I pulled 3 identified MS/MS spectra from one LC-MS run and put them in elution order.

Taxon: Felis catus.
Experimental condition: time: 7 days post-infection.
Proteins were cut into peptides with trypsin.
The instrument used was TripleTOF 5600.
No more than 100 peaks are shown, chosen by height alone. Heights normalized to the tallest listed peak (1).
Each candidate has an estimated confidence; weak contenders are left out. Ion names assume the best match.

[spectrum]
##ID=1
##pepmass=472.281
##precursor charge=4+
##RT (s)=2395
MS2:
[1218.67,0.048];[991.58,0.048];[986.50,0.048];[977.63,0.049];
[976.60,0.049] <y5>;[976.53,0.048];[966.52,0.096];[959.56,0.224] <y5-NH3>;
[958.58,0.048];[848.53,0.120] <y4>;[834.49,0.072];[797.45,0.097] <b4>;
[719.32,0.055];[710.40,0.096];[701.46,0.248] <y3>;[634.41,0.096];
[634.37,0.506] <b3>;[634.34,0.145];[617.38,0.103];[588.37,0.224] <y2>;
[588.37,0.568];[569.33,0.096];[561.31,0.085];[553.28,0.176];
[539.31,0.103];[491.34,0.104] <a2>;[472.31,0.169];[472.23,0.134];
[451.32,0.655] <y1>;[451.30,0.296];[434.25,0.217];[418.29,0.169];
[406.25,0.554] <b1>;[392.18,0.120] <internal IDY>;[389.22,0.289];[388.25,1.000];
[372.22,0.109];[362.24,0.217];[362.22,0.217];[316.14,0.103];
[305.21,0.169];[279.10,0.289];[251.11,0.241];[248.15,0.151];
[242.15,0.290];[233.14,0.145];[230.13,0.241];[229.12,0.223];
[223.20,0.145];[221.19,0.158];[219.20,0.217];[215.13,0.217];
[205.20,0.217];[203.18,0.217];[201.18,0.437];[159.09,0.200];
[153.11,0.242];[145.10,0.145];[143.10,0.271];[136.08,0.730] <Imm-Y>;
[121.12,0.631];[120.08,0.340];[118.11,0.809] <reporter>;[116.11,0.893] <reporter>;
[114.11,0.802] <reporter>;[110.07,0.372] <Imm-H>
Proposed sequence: (itraq8)-TIDYIQFLHK(itraq8)
How sure: 0.99
Observed mass: 1885.095 Da

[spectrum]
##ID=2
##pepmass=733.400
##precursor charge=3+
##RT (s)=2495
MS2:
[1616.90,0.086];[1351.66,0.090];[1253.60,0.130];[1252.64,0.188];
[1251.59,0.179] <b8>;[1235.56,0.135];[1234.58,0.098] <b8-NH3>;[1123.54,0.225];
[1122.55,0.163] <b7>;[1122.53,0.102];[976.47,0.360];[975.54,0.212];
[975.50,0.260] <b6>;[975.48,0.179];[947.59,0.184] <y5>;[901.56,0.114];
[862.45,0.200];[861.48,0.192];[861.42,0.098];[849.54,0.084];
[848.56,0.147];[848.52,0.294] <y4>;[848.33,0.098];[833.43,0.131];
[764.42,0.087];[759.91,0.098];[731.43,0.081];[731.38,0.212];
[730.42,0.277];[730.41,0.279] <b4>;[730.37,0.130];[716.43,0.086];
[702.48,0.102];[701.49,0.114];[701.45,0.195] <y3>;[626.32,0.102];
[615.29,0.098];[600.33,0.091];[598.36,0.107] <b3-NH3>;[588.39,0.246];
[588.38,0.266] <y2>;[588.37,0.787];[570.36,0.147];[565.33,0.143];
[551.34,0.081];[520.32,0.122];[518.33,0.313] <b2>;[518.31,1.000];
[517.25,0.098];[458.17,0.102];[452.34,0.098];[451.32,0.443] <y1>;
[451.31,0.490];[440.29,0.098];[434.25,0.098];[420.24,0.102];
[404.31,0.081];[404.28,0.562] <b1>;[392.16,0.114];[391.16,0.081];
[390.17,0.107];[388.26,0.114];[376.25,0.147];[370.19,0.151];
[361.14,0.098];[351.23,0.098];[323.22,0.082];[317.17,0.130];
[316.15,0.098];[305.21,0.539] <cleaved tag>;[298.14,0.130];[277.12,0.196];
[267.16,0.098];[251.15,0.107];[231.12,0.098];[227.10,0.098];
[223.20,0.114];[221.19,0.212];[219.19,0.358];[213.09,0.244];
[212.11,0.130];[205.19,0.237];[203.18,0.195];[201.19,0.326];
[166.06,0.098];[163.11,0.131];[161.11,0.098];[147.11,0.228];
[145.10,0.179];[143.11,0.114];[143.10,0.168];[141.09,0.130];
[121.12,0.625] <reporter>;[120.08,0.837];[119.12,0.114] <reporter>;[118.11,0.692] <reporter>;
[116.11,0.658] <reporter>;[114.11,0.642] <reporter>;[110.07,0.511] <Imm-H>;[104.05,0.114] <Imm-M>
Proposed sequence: (itraq8)-VNPDMNFEVFIHK(itraq8)
How sure: 0.99
Observed mass: 2197.178 Da

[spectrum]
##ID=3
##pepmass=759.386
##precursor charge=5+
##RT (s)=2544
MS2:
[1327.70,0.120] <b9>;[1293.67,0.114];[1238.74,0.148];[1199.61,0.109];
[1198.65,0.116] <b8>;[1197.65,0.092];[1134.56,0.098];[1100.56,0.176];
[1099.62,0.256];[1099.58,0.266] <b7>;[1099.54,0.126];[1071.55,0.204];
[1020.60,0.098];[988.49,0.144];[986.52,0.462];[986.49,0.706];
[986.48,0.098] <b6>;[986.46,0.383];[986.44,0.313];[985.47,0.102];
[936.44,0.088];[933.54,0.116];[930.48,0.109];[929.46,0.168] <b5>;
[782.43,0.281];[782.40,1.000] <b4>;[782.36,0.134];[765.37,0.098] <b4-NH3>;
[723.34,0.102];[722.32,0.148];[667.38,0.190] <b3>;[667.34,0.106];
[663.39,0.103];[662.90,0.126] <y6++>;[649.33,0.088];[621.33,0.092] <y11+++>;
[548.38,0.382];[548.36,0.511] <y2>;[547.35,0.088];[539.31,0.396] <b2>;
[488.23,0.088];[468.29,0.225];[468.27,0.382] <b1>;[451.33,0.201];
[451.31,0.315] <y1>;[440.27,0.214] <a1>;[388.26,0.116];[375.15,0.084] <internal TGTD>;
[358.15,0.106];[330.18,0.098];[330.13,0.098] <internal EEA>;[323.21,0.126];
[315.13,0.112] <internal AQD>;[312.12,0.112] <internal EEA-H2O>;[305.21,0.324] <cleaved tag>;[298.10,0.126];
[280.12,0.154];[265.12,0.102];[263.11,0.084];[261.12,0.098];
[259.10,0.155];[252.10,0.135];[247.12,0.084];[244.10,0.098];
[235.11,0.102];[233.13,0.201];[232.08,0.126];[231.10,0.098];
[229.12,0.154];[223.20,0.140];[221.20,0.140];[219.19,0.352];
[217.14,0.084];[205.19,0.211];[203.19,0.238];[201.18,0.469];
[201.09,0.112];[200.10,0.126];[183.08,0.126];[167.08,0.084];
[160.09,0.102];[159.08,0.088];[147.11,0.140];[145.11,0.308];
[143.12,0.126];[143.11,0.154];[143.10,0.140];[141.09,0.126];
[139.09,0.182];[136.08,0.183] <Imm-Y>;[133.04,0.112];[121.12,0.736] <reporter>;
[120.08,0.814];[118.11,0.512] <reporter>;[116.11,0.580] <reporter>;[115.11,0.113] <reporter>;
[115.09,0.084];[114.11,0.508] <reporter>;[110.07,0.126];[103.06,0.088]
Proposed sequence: (itraq8)-YAQDFGLVEEAC(cam)FPYTGTDSPC(cam)K(itraq8)PK(itraq8)
How sure: 0.99
Observed mass: 3791.894 Da